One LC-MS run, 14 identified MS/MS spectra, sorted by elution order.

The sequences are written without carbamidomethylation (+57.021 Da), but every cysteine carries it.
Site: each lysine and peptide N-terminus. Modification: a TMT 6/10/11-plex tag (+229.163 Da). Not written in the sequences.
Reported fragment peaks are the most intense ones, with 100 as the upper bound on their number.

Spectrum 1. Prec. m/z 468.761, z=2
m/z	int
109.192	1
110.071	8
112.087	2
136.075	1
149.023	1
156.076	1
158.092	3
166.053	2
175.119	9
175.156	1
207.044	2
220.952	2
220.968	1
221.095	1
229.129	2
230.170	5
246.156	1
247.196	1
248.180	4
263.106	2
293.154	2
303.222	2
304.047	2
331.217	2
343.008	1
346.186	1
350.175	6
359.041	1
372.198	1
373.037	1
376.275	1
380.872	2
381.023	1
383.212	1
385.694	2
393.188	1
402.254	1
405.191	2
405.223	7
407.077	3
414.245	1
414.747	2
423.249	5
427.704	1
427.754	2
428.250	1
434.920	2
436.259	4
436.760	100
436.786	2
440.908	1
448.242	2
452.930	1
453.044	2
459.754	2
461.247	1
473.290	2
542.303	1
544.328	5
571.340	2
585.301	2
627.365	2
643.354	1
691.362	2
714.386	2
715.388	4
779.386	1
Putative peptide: TAAAM[Oxidation]AR 90%
Fragment annotation: precursor-CH4SO(2+) (436.760); y1 (175.119); cleaved tag (230.170); b4 (544.328); y1-NH3 (158.092); b1 (331.217); precursor-H2O(2+) (459.754); b3 (473.290); b5-CH4SO (627.365); y2-NH3 (229.129); b5 (691.362); a1 (303.222); Imm-R-NH3 (112.087); y2 (246.156); b2 (402.254); y6-CH4SO (542.303); y3 (393.188)

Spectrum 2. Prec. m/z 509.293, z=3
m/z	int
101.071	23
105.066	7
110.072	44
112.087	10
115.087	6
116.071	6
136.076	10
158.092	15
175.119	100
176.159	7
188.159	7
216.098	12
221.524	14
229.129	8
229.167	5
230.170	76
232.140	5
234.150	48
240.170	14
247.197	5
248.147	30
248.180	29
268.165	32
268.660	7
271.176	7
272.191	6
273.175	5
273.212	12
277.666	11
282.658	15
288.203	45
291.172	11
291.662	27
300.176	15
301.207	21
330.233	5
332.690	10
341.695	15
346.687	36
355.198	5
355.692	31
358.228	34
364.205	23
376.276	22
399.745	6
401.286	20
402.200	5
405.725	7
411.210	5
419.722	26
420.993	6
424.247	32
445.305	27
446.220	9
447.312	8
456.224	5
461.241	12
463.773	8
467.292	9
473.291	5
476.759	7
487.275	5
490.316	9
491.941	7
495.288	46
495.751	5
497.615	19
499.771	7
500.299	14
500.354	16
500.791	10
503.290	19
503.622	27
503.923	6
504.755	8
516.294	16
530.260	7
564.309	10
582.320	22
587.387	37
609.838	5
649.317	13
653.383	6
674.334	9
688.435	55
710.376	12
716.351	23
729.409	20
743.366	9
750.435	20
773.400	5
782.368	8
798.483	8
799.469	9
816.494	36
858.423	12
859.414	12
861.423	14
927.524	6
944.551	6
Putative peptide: QHSQQTSVLIR 99%
Fragment annotation: y1 (175.119); cleaved tag (230.170); y6 (688.435); b2 (495.288); y2 (288.203); Imm-H (110.072); y5 (587.387); y7 (816.494); b4-H2O(2+) (346.687); b1 (358.228); b4(2+) (355.692); b2(2+) (248.147); precursor-NH3(3+) (503.622); b3(2+) (291.662); b5(2+) (419.722); Imm-Q (101.071); b3 (582.320); y3 (401.286); precursor-H2O(3+) (503.290); y9(2+) (516.294); y4 (500.354); b3-H2O(2+) (282.658); y1-NH3 (158.092); b4 (710.376); int(SQ) (216.098); b6-H2O(2+) (461.241); b3-H2O (564.309); Imm-R-NH3 (112.087); a2 (467.292); y7-NH3 (799.469); y8-H2O(2+) (463.773); y7-H2O (798.483); b7-H2O(2+) (504.755); y2-NH3 (271.176); y8 (944.551); y8-NH3 (927.524); y7-H2O(2+) (399.745); a1 (330.233); b5-NH3(2+) (411.210)

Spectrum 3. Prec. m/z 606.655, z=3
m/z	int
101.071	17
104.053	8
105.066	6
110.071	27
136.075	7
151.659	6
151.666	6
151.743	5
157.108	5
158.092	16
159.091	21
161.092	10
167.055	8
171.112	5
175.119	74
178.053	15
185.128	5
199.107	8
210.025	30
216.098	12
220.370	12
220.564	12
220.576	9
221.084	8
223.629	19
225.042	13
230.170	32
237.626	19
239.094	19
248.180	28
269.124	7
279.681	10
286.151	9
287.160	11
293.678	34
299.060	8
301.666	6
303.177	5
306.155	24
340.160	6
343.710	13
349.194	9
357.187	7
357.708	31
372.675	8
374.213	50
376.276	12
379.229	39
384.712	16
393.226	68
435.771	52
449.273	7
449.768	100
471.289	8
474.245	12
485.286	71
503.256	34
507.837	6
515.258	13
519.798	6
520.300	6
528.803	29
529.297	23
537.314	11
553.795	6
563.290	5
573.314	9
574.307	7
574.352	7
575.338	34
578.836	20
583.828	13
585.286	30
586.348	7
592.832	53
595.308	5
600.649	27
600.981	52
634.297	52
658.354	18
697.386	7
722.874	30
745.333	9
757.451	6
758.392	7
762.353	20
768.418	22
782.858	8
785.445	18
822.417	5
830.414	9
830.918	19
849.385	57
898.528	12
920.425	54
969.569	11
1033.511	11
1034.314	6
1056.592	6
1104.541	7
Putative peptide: RAEQALASQMEAQR 99%
Fragment annotation: b6(2+) (449.768); y1 (175.119); b7(2+) (485.286); b5(2+) (393.226); y7 (849.385); y8 (920.425); b9(2+) (592.832); y5 (634.297); precursor-NH3(3+) (600.981); y3 (374.213); y4 (503.256); b3(2+) (293.678); cleaved tag (230.170); b4(2+) (357.708); b11(2+) (722.874); b8(2+) (528.803); precursor-H2O(3+) (600.649); b5-NH3 (768.418); y6 (762.353); b10(2+) (658.354); b5 (785.445); Imm-Q (101.071); b5-NH3(2+) (384.712); y1-NH3 (158.092); b9-H2O(2+) (583.828); b6 (898.528); int(SQ) (216.098); y9 (1033.511); b7 (969.569); b4-NH3(2+) (349.194); y6-NH3 (745.333); y2-NH3 (286.151); Imm-M (104.053); y6-H2O(2+) (372.675); b3 (586.348); b4-NH3 (697.386); y3-NH3 (357.187); y10 (1104.541); b12(2+) (758.392); b8 (1056.592); b8-H2O(2+) isotope (520.300); a5 (757.451); b8-H2O(2+) (519.798); b13(2+) (822.417); y2 (303.177); int(AL) (185.128); y1-H2O (157.108)

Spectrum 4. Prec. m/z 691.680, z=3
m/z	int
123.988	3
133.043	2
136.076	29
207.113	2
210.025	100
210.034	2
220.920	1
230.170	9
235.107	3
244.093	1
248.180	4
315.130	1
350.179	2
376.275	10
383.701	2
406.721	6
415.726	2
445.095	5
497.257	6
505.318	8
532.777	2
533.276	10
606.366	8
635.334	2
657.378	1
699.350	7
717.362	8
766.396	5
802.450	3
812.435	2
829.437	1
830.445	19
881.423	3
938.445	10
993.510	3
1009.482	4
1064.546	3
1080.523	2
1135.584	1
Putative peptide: TSDPSIYAAGDCTEK 99%
Fragment annotation: Imm-Y (136.076); b6 (830.445); y6 (938.445); b3 (533.276); y1 (376.275); cleaved tag (230.170); b5 (717.362); y2 (505.318); y3 (606.366); b5-H2O (699.350); y4 (766.396); y7 (1009.482); int(YA) (235.107); y5 (881.423); b7 (993.510); a6 (802.450); b8 (1064.546); y8 (1080.523); b6-H2O (812.435); Imm-C(cam) (133.043); int(YA-CO) (207.113); y4(2+) (383.701); b9 (1135.584); int(AAGD) (315.130); int(AGD) (244.093)

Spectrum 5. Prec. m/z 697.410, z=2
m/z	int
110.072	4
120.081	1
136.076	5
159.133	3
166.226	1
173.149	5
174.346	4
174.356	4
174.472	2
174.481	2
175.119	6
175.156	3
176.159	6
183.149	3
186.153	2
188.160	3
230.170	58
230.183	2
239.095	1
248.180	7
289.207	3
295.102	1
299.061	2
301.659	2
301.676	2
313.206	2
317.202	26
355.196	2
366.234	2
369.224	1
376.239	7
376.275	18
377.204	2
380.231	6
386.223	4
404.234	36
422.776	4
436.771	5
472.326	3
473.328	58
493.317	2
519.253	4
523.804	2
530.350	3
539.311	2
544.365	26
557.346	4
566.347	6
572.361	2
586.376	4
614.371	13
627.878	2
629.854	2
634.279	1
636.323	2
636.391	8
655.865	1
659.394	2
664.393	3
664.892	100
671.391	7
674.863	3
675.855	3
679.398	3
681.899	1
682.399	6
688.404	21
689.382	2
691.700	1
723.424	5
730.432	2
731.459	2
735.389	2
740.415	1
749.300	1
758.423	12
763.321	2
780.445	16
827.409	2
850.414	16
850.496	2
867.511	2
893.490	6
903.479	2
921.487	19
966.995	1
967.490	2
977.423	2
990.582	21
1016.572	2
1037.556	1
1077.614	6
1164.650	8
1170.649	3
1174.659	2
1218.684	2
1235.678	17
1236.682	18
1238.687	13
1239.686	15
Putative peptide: SSPIGSYPK 99%
Fragment annotation: y2 (473.328); cleaved tag (230.170); b2 (404.234); b1 (317.202); precursor-H2O(2+) (688.404); y7 (990.582); b7 (921.487); y1 (376.275); y5 (780.445); b4 (614.371); b6 (758.423); y3 (636.391); a2 (376.239); b5 (671.391); y8 (1077.614); a7 (893.490); Imm-Y (136.076); y4 (723.424); b2-H2O (386.223); a4 (586.376); a1 (289.207); y8(2+) (539.311); b7-H2O (903.479); a6 (730.432); int(SPIG) (355.196); b6-H2O (740.415)

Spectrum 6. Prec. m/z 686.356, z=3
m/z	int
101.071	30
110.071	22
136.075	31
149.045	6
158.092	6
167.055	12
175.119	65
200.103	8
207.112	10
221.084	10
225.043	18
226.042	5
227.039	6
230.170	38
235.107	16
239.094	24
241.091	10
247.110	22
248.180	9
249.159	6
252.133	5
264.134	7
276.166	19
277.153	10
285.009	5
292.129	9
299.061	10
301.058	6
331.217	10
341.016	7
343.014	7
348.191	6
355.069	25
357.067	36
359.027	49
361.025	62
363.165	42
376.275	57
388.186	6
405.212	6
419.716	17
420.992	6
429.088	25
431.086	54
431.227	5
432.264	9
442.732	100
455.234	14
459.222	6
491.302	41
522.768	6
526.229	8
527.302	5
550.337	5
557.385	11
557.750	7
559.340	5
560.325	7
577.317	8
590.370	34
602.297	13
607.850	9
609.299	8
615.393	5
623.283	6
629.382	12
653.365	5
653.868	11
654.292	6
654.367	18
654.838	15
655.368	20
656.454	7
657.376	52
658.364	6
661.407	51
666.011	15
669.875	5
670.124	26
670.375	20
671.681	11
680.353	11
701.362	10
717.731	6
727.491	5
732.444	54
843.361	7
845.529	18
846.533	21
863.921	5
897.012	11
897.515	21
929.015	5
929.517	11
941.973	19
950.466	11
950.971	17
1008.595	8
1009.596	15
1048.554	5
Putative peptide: TILVASERDGYTMTDR 90%
Fragment annotation: y1 (175.119); cleaved tag (230.170); Imm-Y (136.075); b15(2+) (941.973); precursor-H2O(3+) (680.353); b3 (557.385); b1 (331.217); b9(2+) (607.850); y7 (843.361); b4 (656.454); y9(2+) (557.750); y1-NH3 (158.092); y5 (623.283); b8(2+) (550.337); y15(2+) (863.921); b5 (727.491)

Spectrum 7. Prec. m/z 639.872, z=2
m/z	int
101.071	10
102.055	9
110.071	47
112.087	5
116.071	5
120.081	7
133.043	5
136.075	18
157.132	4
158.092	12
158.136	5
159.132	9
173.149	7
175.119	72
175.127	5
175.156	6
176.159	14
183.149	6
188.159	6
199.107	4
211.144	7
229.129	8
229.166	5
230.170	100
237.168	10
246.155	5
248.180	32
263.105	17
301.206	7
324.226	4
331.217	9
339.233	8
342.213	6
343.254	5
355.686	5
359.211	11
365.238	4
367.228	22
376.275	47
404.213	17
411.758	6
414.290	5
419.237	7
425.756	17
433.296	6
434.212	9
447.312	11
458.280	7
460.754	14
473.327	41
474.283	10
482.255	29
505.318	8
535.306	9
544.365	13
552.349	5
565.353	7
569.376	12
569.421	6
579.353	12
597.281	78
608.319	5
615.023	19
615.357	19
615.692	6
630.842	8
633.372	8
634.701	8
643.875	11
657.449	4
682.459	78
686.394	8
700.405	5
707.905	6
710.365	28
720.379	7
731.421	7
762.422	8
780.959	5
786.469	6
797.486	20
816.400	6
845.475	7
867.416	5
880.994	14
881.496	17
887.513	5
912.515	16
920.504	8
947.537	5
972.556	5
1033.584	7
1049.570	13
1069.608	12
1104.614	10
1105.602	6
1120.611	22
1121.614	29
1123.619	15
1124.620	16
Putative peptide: HDDIPLLAR 99%
Fragment annotation: cleaved tag (230.170); y6 (682.459); b3 (597.281); y1 (175.119); Imm-H (110.071); b2 (482.255); b4 (710.365); b1 (367.228); y7 (797.486); b5(2+) (404.213); y8 (912.515); b6(2+) (460.754); y5 (569.376); y1-NH3 (158.092); b8 (1104.614); a1 (339.233); y2-NH3 (229.129); b6 (920.504); b7 (1033.584); y3-NH3 (342.213); b4(2+) (355.686); y5-NH3 (552.349); y2 (246.155); Imm-R-NH3 (112.087); int(IPL) (324.226)

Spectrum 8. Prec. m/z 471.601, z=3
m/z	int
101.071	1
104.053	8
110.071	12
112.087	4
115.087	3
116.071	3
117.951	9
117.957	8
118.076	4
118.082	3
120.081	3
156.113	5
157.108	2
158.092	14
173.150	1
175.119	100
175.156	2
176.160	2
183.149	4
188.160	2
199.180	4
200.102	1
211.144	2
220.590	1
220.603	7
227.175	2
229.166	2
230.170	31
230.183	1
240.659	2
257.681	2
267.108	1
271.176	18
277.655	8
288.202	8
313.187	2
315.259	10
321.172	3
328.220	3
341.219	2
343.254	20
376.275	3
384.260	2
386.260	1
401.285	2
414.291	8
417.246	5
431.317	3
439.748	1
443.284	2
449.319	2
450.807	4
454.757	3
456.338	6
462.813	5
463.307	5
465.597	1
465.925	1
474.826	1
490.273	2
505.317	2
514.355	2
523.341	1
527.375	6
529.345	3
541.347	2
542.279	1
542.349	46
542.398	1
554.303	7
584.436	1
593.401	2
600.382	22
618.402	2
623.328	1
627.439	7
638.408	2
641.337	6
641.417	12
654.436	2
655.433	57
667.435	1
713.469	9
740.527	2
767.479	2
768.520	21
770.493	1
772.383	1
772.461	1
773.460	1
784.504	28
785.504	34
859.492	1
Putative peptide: LLANMSHELR 99%
Fragment annotation: y1 (175.119); cleaved tag (230.170); b1 (343.254); y2-NH3 (271.176); y1-NH3 (158.092); b4 (641.417); Imm-H (110.071); a1 (315.259); Imm-M (104.053); y4(2+) (277.655); y2 (288.202); y4 (554.303); b3 (527.375); y5 (641.337); b2 (456.338); y3 (417.246); Imm-R-NH3 (112.087); y5(2+) (321.172); y1-H2O (157.108); precursor-H2O(3+) (465.597); y6 (772.383); precursor-NH3(3+) (465.925); y5-H2O (623.328); b5 (772.461); b6 (859.492)

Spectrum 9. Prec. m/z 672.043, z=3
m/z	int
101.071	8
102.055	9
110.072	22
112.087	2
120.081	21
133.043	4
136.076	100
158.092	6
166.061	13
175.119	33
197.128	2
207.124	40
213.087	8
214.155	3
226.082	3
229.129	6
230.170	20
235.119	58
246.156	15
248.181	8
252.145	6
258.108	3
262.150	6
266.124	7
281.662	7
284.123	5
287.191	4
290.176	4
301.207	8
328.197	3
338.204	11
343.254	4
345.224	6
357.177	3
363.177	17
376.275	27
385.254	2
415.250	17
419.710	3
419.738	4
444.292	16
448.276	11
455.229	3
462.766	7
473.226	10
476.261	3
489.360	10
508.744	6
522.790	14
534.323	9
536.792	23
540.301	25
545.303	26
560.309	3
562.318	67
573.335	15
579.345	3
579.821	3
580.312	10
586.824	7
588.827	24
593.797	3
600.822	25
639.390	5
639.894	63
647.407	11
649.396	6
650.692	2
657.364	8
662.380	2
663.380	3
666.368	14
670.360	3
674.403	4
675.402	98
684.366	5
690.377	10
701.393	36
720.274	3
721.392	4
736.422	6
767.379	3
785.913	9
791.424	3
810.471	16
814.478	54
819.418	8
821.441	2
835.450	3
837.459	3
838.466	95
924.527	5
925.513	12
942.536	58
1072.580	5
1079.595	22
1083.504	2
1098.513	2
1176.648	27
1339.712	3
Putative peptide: GQFLYPHQIQEVVAR 99%
Fragment annotation: Imm-Y (136.076); b4 (675.402); b5 (838.466); b3 (562.318); y8 (942.536); int(PH) (235.119); y7 (814.478); int(PH-CO) (207.124); y6 (701.393); y1 (175.119); y10 (1176.648); y9(2+) (540.301); b8(2+) (600.822); y10(2+) (588.827); b7(2+) (536.792); y9 (1079.595); Imm-H (110.072); Imm-F (120.081); cleaved tag (230.170); b2 (415.250); int(PHQ) (363.177); a5 (810.471); y4 (444.292); y2 (246.156); y5 (573.335); precursor-NH3(3+) (666.368); y8-NH3 (925.513); a4 (647.407); y10-NH3(2+) (580.312); Imm-E (102.055); a3 (534.323); b11(2+) (785.913); Imm-Q (101.071); b9(2+) (657.364); y8-H2O(2+) (462.766); int(HQ) (266.124); y2-NH3 (229.129); y3 (345.224); y1-NH3 (158.092); y6-NH3 (684.366); b7 (1072.580); y8-H2O (924.527); b10(2+) (721.392); b1 (287.191); int(QE) (258.108); b12(2+) (835.450); y11 (1339.712); int(QEV) (357.177); int(PHQI) (476.261); y10-H2O(2+) (579.821); y13-H2O(2+) (791.424); y3-NH3 (328.197); y11(2+) (670.360); b5-NH3 (821.441); Imm-R-NH3 (112.087)

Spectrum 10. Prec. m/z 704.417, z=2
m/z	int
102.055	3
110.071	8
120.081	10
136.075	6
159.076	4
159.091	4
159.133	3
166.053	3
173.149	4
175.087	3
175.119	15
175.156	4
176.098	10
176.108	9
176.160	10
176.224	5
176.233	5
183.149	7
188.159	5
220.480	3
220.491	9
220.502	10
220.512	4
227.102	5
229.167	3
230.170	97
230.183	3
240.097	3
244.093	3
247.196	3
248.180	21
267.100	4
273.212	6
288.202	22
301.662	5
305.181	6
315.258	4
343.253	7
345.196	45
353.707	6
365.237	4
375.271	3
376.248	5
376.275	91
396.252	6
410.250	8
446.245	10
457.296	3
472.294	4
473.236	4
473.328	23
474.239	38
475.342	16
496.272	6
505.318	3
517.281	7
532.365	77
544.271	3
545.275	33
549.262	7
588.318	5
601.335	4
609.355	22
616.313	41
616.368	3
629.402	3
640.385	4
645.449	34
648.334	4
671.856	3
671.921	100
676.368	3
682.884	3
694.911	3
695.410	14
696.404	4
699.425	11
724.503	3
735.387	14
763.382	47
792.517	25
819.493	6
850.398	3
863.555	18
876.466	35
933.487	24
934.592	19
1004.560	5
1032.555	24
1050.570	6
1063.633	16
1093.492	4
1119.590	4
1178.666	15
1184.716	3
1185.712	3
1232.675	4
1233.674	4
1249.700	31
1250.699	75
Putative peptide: DEAAFLGVK 99%
Fragment annotation: cleaved tag (230.170); y1 (376.275); y3 (532.365); b5 (763.382); b1 (345.196); b4 (616.313); b2 (474.239); b6 (876.466); y4 (645.449); b3 (545.275); y5 (792.517); b8 (1032.555); b7 (933.487); y7 (934.592); y6 (863.555); y8 (1063.633); y2 (475.342); precursor-H2O(2+) (695.410); a5 (735.387); a2 (446.245); Imm-F (120.081); a3 (517.281); a8 (1004.560); a4 (588.318); Imm-E (102.055)

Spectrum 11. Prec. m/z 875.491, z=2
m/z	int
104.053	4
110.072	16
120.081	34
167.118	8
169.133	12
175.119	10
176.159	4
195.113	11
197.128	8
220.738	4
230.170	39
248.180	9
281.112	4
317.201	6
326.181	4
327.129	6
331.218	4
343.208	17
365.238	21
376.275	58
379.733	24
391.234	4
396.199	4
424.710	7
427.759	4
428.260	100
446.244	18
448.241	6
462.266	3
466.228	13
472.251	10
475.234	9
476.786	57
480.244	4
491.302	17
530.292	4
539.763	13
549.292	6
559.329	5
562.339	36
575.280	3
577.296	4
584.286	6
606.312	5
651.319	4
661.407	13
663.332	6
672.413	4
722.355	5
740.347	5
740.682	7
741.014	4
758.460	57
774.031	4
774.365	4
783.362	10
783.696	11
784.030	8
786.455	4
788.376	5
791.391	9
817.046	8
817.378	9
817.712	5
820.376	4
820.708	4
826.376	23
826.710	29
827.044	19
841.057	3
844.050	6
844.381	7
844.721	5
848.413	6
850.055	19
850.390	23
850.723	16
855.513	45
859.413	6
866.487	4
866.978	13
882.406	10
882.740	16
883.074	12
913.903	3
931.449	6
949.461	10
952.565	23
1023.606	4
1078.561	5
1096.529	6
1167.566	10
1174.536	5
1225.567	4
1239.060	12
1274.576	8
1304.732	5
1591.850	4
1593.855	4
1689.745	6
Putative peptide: TDLINHLIEEPAR 90%
Fragment annotation: a5 (758.460); cleaved tag (230.170); b2 (446.244); y3 (343.208); Imm-H (110.072); precursor-NH3(2+) (866.978); y4 (472.251); y1 (175.119); b3 (559.329); y9 (1078.561); y11 (1304.732); precursor-H2O(2+) (866.487); b4 (672.413); b5 (786.455); b1 (331.218); y3-NH3 (326.181); b6(2+) (462.266)

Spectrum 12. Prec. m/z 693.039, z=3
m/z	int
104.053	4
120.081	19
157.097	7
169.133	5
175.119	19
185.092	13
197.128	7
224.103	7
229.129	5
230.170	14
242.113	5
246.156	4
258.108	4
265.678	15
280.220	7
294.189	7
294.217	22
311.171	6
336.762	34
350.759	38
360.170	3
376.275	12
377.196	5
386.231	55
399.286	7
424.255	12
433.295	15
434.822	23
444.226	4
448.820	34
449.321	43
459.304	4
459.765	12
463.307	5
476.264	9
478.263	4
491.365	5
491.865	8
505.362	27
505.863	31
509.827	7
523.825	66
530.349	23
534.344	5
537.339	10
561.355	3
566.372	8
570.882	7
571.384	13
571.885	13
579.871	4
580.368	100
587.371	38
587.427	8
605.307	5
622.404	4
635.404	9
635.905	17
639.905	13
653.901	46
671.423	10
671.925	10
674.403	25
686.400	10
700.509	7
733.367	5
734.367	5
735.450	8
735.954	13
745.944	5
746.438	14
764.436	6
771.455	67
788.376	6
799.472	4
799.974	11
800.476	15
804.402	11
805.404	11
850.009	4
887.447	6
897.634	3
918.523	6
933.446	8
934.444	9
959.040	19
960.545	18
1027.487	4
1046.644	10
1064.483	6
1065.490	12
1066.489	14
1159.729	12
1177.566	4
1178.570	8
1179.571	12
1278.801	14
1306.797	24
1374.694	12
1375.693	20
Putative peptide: GWEDAVQQAVTEASK 90%
Fragment annotation: cleaved tag (230.170); y1 (376.275); b5 (788.376); y5 (764.436); b6 (887.447); y2 (463.307); y3 (534.344)
Probably co-isolated: KIPVIMEAQEVMAR/3 at m/z 691.74, with y1 (175.119); y2 (246.156); y3 (377.196); y4 (476.264); y5 (605.307); b2 (700.509); y6 (733.367); y7 (804.402); y8 (933.446); y9 (1064.483); y10 (1177.566)

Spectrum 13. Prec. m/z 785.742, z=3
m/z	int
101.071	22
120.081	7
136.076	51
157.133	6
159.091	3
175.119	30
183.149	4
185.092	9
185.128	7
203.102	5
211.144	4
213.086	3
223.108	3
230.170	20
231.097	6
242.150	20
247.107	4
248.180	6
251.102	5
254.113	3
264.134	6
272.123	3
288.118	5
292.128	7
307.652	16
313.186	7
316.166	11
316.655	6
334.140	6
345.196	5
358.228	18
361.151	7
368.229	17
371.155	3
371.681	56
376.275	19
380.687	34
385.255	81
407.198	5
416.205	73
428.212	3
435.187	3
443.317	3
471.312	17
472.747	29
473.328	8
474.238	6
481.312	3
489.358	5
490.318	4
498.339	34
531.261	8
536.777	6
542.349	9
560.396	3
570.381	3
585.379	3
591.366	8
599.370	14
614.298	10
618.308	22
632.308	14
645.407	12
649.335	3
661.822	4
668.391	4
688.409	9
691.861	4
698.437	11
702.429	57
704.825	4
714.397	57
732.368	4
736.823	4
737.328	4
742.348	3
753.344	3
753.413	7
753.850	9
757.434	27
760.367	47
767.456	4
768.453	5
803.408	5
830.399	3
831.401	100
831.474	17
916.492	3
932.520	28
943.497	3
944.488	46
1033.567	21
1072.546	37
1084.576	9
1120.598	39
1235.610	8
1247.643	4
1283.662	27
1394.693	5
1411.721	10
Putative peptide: DEGTQALQYSTTEGFLPLR 99%
Fragment annotation: b6 (831.401); y3 (385.255); y6 (702.429); Imm-Y (136.076); b5 (760.367); b7 (944.488); y10 (1120.598); b8 (1072.546); y4 (498.339); y1 (175.119); y8 (932.520); y11 (1283.662); Imm-Q (101.071); y9 (1033.567); cleaved tag (230.170); int(LQ) (242.150); y7 (831.474); y3-NH3 (368.229); b4 (632.308); y5 (645.407); b4-H2O (614.298); y12 (1411.721); int(TT-H2O) (185.092); b3 (531.261); b9 (1235.610); int(QY) (292.128); int(AL) (185.128); int(QAL) (313.186); Imm-F (120.081); int(AL-CO) (157.133); b2 (474.238); int(TE) (231.097); int(QY-CO) (264.134); int(EGF) (334.140); b1 (345.196); y12-NH3 (1394.693); a6 (803.408); int(EGT) (288.118); int(TT) (203.102); int(YS) (251.102); int(LP) (211.144); a5 (732.368); int(LP-CO) (183.149); a7 (916.492); int(YS-CO) (223.108); int(TEGF) (435.187); int(TE-H2O) (213.086); y4-NH3 (481.312)

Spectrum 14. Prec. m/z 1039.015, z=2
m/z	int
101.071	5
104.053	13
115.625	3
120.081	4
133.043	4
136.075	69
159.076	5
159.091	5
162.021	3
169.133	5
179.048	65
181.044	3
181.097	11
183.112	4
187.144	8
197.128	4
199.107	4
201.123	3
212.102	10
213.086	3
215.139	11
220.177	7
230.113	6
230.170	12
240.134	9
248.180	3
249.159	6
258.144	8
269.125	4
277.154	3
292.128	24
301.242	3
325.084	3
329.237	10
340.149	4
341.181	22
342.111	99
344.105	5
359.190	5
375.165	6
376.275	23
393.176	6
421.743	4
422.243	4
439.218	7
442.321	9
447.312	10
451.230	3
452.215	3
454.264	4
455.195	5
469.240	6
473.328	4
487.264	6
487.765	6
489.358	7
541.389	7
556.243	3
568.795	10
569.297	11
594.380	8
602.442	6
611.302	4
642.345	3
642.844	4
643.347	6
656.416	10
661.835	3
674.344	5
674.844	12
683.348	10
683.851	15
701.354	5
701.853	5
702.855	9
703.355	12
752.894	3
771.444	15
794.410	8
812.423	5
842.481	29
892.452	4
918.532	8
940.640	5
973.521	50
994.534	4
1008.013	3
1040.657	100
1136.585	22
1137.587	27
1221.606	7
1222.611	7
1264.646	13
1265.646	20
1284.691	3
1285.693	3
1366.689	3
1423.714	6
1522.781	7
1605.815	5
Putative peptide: VIVDDAMYQTGVTIYC 99%
Fragment annotation: y2 (342.111); Imm-Y (136.075); y1 (179.048); b7 (973.521); b6 (842.481); b8 isotope (1137.587); b8 (1136.585); b9 isotope (1265.646); b5 (771.444); b9 (1264.646); Imm-M (104.053); cleaved tag (230.170); b1 (329.237); b4 (656.416); b2 (442.321); int(TGV-H2O) (240.134); int(TGV) (258.144); b3 (541.389); int(YQT) (393.176); int(YQT-H2O) (375.165); int(TGVT) (359.190); Imm-Q (101.071); y3 (455.195); Imm-C(cam) (133.043); a1 (301.242); y4 (556.243)

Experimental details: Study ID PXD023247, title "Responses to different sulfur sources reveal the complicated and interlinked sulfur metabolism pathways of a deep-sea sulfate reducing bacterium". The sample material stems from Oceanidesulfovibrio marinus. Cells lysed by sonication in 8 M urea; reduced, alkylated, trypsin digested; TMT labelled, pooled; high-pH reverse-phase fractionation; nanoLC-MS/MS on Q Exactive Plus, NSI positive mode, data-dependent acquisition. Digestion was done with trypsin. The peptide ions were fragmented by HCD; the mass spectrometer was Q Exactive Plus.